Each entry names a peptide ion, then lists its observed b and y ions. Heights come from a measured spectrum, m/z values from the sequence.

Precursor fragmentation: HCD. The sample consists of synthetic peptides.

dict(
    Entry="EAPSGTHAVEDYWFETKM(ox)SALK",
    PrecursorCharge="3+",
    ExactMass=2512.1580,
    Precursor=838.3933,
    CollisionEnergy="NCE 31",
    peak_list={147.1128: (698, "y1"), 201.0870: (272, "b2"), 260.1969: (176, "y2"), 298.1397: (118, "b3"), 331.2340: (129, "y3"), 397.7257: (195, "y7(2+)"), 418.2660: (185, "y4"), 462.2469: (130, "y8(2+)"), 535.7812: (451, "y9(2+)"), 565.3014: (238, "y5"), 628.8208: (345, "y10(2+)"), 693.3964: (169, "y6"), 710.3525: (240, "y11(2+)"), 794.4440: (633, "y7"), 832.3873: (999, "y13(2+)"), 850.4053: (201, "b9"), 881.9214: (208, "y14(2+)"), 917.4400: (298, "y15(2+)"), 923.4866: (593, "y8"), 985.9695: (269, "y16(2+)"), 1036.4933: (163, "y17(2+)"), 1070.5551: (911, "y9"), 1094.4749: (397, "b11"), 1108.5200: (258, "y19(2+)"), 1157.0464: (351, "y20(2+)"), 1256.6344: (215, "y10"), 1257.5382: (558, "b12"), 1443.6176: (169, "b13")}
)

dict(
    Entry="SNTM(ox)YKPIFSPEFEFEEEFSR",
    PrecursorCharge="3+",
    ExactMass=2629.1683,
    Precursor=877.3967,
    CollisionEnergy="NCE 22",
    peak_list={175.1190: (98, "y1"), 262.1510: (93, "y2"), 409.2194: (139, "y3"), 538.2620: (135, "y4"), 593.2841: (139, "b10(2+)"), 610.2669: (117, "y9(2+)"), 667.3046: (212, "y5"), 706.3317: (193, "b12(2+)"), 723.3146: (999, "y11(2+)"), 766.8306: (230, "y12(2+)"), 779.8660: (97, "b13(2+)"), 796.3472: (265, "y6"), 840.3648: (86, "y13(2+)"), 844.3873: (196, "b14(2+)"), 917.9214: (106, "b15(2+)"), 943.4156: (492, "y7"), 951.4604: (131, "b8"), 1072.4581: (295, "y8"), 1098.5288: (150, "b9"), 1185.5609: (424, "b10"), 1219.5266: (204, "y9"), 1445.6219: (149, "y11")}
)

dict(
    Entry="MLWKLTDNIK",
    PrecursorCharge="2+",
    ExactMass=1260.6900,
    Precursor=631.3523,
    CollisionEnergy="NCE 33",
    peak_list={147.1128: (324, "y1"), 245.1318: (358, "b2"), 260.1969: (99, "y2"), 374.2398: (259, "y3"), 416.2504: (100, "y7(2+)"), 431.2112: (143, "b3"), 444.7360: (3, "b7(2+)"), 489.2667: (134, "y4"), 501.7575: (15, "b8(2+)"), 509.2900: (558, "y8(2+)"), 558.2995: (21, "b9(2+)"), 559.3061: (43, "b4"), 565.8320: (200, "y9(2+)"), 590.3144: (454, "y5"), 672.3901: (116, "b5"), 703.3985: (999, "y6"), 773.4379: (33, "b6"), 831.4935: (665, "y7"), 888.4648: (75, "b7"), 1002.5077: (82, "b8"), 1017.5728: (476, "y8"), 1115.5918: (27, "b9"), 1130.6569: (63, "y9")}
)

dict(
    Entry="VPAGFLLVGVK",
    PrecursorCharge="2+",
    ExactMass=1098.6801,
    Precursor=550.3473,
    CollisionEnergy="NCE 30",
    peak_list={147.1128: (41, "y1"), 197.1284: (101, "b2"), 246.1812: (12, "y2"), 268.1656: (24, "b3"), 303.2027: (33, "y3"), 325.1870: (11, "b4"), 402.2711: (21, "y4"), 500.8131: (999, "y10(2+)"), 515.3552: (28, "y5"), 628.4392: (43, "y6"), 698.4236: (17, "b7"), 775.5076: (23, "y7"), 797.4920: (10, "b8"), 832.5291: (150, "y8"), 854.5134: (12, "b9"), 903.5662: (231, "y9"), 1000.6190: (80, "y10")}
)

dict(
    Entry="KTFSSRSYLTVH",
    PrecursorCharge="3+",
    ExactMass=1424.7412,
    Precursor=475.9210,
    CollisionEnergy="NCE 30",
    peak_list={156.0768: (999, "y1"), 230.1499: (17, "b2"), 235.1421: (52, "y4(2+)"), 255.1452: (113, "y2"), 356.1928: (47, "y3"), 464.2504: (26, "b4"), 469.2769: (21, "y4"), 479.2431: (18, "b8(2+)"), 481.7563: (18, "y8(2+)"), 525.2723: (107, "y9(2+)"), 535.7851: (18, "b9(2+)"), 586.3090: (94, "b10(2+)"), 598.8066: (490, "y10(2+)"), 635.8431: (43, "b11(2+)"), 649.3304: (838, "y11(2+)"), 1049.5375: (25, "y9"), 1171.6106: (20, "b10")}
)

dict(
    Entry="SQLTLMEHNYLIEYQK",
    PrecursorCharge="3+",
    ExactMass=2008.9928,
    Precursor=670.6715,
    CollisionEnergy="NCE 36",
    peak_list={147.1128: (174, "y1"), 216.0979: (999, "b2"), 275.1714: (123, "y2"), 329.1819: (90, "b3"), 438.2347: (226, "y3"), 567.2773: (201, "y4"), 604.3090: (82, "y9(2+)"), 668.8303: (17, "y10(2+)"), 680.3614: (143, "y5"), 734.3505: (79, "y11(2+)"), 790.8925: (30, "y12(2+)"), 793.4454: (97, "y6"), 841.4163: (61, "y13(2+)"), 897.9584: (35, "y14(2+)"), 956.5088: (122, "y7"), 1070.5516: (145, "y8"), 1207.6106: (70, "y9"), 1336.6532: (53, "y10"), 1467.6937: (21, "y11")}
)

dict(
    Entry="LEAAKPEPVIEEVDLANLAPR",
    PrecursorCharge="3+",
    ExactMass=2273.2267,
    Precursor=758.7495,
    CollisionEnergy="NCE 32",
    peak_list={175.1190: (654, "y1"), 243.1339: (890, "b2"), 272.1717: (948, "y2"), 314.1711: (210, "b3"), 343.2088: (568, "y3"), 385.2082: (181, "b4"), 418.7292: (241, "b8(2+)"), 570.3358: (811, "y5"), 589.3268: (155, "b11(2+)"), 641.3729: (999, "y6"), 739.3985: (262, "b7"), 754.4570: (506, "y7"), 869.4839: (967, "y8"), 935.5197: (863, "b9"), 968.5524: (453, "y9"), 1048.6038: (277, "b10"), 1097.5950: (349, "y10"), 1226.6376: (234, "y11")}
)

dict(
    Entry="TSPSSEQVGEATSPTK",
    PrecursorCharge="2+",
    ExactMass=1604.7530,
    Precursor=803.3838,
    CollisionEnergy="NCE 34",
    peak_list={147.1128: (94, "y1"), 189.0870: (97, "b2"), 345.2133: (455, "y3"), 373.1718: (57, "b4"), 432.2453: (182, "y4"), 533.2930: (87, "y5"), 604.3301: (222, "y6"), 709.3439: (999, "y14(2+)"), 717.3050: (44, "b7"), 733.3727: (56, "y7"), 790.3941: (873, "y8"), 889.4625: (440, "y9"), 1017.5211: (261, "y10"), 1146.5637: (143, "y11"), 1233.5957: (302, "y12"), 1320.6278: (214, "y13"), 1417.6805: (175, "y14")}
)